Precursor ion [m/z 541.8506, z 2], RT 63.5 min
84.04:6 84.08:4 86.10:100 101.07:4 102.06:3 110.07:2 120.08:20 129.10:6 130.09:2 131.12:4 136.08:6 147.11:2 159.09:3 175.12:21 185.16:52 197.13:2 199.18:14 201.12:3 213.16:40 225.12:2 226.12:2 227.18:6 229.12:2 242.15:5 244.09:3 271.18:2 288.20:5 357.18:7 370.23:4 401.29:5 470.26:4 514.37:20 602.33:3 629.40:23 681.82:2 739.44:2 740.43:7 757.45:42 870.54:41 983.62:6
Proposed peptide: VLIQDLLIR [confident, 99%]
PTMs: none
Chemical formula: C50H91N13O13
Error: +0.7 ppm
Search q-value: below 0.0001
Protein: Uncharacterized protein (PHATRDRAFT_3730, B7G4C0)
Location: 235-243
Protein's organism: Phaeodactylum tricornutum
Ions assigned: 175.12 y1, 288.20 y2, 401.29 y3, 514.37 y4, 629.40 y5, 757.45 y6, 870.54 y7, 983.62 y8, 213.16 b2, 271.18 y2-NH3, 739.44 y6-H2O, 740.43 y6-NH3, 370.23 y6-H2O^2, 185.16 a2, 199.18 LI-CO internal, 201.12 DL-CO internal, 227.18 LI internal, 229.12 DL internal, 242.15 IQ internal, 244.09 QD internal, 357.18 IQD internal, 470.26 LIQD internal, 84.04 immonium Q-NH3, 86.10 immonium L/I, 101.07 immonium Q

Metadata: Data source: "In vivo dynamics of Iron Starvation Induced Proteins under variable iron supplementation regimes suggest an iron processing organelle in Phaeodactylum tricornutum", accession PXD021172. Organism of origin: Phaeodactylum tricornutum. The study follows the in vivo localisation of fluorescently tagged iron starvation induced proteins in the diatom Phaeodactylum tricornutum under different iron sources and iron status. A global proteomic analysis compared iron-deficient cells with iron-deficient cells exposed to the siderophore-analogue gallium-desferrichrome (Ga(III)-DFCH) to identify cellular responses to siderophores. Digest: trypsin. The mass spectrometer used for acquisition was Q Exactive Plus.